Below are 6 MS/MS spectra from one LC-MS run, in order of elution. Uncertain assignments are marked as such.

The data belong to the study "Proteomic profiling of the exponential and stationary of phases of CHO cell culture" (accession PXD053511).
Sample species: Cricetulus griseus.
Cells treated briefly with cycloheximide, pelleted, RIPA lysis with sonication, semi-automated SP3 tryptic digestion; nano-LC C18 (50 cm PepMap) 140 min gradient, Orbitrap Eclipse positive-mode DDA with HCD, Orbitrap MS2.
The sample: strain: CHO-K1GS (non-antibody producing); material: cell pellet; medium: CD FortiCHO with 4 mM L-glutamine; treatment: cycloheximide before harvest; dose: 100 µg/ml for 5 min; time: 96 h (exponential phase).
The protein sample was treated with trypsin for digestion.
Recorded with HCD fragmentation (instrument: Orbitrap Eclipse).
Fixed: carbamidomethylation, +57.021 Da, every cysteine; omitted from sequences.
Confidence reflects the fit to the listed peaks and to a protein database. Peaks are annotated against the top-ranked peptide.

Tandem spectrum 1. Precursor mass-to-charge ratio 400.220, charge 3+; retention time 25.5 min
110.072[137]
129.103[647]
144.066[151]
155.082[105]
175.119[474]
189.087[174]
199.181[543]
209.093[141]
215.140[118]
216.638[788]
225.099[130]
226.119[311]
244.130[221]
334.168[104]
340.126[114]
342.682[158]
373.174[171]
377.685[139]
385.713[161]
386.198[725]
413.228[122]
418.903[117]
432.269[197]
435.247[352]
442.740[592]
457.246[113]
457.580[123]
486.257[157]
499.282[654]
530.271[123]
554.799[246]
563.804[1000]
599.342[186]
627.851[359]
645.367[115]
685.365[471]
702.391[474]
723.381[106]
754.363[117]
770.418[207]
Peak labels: 129.103 -> y1-H2O, 189.087 -> a2, 244.130 -> y2-H2O, 385.713 -> y7(2+), 435.247 -> y8(2+), 486.257 -> b5, 770.418 -> y7
Proposed sequence: DTIVGRPPTDK
P(correct): 0.90
Alternatives: none in contention

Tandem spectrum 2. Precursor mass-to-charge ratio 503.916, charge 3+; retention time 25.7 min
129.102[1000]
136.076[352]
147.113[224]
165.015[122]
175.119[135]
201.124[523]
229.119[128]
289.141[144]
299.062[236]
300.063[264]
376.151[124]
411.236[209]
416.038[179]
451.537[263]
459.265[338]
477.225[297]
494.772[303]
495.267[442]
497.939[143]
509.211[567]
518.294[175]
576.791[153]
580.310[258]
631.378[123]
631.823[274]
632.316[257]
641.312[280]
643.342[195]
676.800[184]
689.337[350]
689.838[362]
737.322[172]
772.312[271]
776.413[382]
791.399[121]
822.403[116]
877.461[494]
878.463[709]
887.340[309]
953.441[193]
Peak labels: 175.119 -> y1, 201.124 -> a2, 229.119 -> b2, 477.225 -> y7(2+), 576.791 -> y9(2+), 641.312 -> y10(2+), 689.337 -> y11-NH3(2+), 689.838 -> y11-NH3(2+) iso1, 791.399 -> b7, 953.441 -> y7
Proposed sequence: DLEAKPHMHEFR
P(correct): 0.90
Alternatives: none in contention

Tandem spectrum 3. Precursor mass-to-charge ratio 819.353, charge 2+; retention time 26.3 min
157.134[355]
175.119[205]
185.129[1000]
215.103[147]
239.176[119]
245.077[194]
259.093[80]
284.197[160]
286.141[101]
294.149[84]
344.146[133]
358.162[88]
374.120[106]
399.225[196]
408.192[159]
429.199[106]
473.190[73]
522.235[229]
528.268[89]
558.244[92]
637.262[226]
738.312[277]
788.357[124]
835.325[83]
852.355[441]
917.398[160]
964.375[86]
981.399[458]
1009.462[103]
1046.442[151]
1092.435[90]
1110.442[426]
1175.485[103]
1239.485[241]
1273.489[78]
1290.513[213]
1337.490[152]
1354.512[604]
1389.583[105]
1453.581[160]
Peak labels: 157.134 -> a2, 185.129 -> b2, 215.103 -> int(VD), 245.077 -> int(DE), 259.093 -> int(EE), 284.197 -> b3, 286.141 -> int(AVD), 294.149 -> y2, 344.146 -> int(VDE), 374.120 -> int(DEE), 399.225 -> b4, 408.192 -> y3, 473.190 -> int(VDEE), 522.235 -> y4, 528.268 -> b5, 637.262 -> y5, 738.312 -> y6, 788.357 -> y7-CH4SO, 835.325 -> y7-NH3, 852.355 -> y7, 917.398 -> y8-CH4SO, 964.375 -> y8-NH3, 981.399 -> y8, 1046.442 -> y9-CH4SO, 1092.435 -> y9-H2O, 1110.442 -> y9, 1175.485 -> y10-CH4SO, 1239.485 -> y10, 1290.513 -> y11-CH4SO, 1337.490 -> y11-NH3, 1354.512 -> y11, 1389.583 -> y12-CH4SO, 1453.581 -> y12
Proposed sequence: LAVDEEENTDNNM[Oxidation]K
P(correct): 0.99
Alternatives: none in contention

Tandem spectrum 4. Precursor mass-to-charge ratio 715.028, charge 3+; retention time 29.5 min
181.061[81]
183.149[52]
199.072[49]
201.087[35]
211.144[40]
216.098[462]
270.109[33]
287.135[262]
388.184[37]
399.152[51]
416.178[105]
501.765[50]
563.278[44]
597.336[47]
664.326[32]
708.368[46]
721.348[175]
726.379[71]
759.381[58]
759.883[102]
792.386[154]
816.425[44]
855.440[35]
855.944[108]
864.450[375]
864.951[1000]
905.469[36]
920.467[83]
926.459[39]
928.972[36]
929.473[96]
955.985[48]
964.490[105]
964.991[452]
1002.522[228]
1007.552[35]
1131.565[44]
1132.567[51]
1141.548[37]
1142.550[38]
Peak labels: 183.149 -> int(PL-CO), 199.072 -> b2-NH3, 201.087 -> int(AE), 211.144 -> int(PL), 216.098 -> b2, 270.109 -> b3-NH3, 287.135 -> b3, 388.184 -> y8-NH3(2+), 399.152 -> b4-NH3, 416.178 -> b4, 501.765 -> y10(2+), 563.278 -> y5, 597.336 -> int(PLSGNK), 664.326 -> y6, 721.348 -> y7, 759.381 -> y15(2+), 759.883 -> y15(2+) iso1, 792.386 -> y8, 855.440 -> y17-H2O(2+), 855.944 -> y17-NH3(2+), 864.450 -> y17(2+), 905.469 -> y9, 920.467 -> y18-NH3(2+), 928.972 -> y18(2+), 955.985 -> y19-NH3(2+), 964.490 -> y19(2+), 1002.522 -> y10, 1131.565 -> y11, 1132.567 -> y11 iso1, 1141.548 -> b11, 1142.550 -> b11 iso1
Proposed sequence: SQAEPLSGNKEPLAGTSSNQK
P(correct): 0.99
Alternatives: none in contention

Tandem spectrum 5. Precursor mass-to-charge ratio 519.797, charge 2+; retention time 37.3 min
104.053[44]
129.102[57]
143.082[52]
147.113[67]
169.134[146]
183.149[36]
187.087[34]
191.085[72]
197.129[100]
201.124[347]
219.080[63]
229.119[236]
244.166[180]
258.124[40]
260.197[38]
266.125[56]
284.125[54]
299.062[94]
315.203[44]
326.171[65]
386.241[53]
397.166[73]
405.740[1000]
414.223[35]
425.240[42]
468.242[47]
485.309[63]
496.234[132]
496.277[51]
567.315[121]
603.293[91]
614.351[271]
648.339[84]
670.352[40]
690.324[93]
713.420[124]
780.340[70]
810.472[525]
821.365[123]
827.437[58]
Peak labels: 129.102 -> y1-H2O, 143.082 -> int(AA), 147.113 -> y1, 169.134 -> int(PV-CO), 197.129 -> int(PV), 201.124 -> a2, 229.119 -> b2, 244.166 -> y2, 315.203 -> y3, 326.171 -> b3, 386.241 -> y4, 405.740 -> y8(2+), 425.240 -> b4, 485.309 -> y5, 496.277 -> int(PVEVA), 567.315 -> int(PVEVAA), 614.351 -> y6, 713.420 -> y7, 810.472 -> y8
Proposed sequence: VEPVEVAAPK
P(correct): 0.99
Alternatives: none in contention
Likely interfering peptide: AGHMVPADQGEMALK (3+, m/z 518.92): 260.197 -> y2, 266.125 -> b3, 397.166 -> b4, 496.234 -> b5, 648.339 -> y6

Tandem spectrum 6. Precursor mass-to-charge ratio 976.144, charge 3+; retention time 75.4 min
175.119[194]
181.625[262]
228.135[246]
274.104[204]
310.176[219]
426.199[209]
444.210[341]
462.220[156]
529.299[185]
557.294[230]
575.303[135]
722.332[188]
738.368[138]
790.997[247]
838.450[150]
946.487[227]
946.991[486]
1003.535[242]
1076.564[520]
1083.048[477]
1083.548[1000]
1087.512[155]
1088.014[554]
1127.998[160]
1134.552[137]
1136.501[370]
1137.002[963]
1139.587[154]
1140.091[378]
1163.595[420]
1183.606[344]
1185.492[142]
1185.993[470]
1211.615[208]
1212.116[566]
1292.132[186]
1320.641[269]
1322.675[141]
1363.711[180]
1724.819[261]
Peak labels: 310.176 -> y2, 946.487 -> y17(2+), 946.991 -> y17(2+) iso1, 1083.048 -> y19(2+), 1083.548 -> y19(2+) iso1, 1136.501 -> b11, 1139.587 -> y20(2+), 1140.091 -> y20(2+) iso1, 1211.615 -> y22(2+), 1212.116 -> y22(2+) iso1
Proposed sequence: VGMGCGSICITQEVLACGRPQATAVYK
P(correct): 0.60
Alternatives: none of these 0.40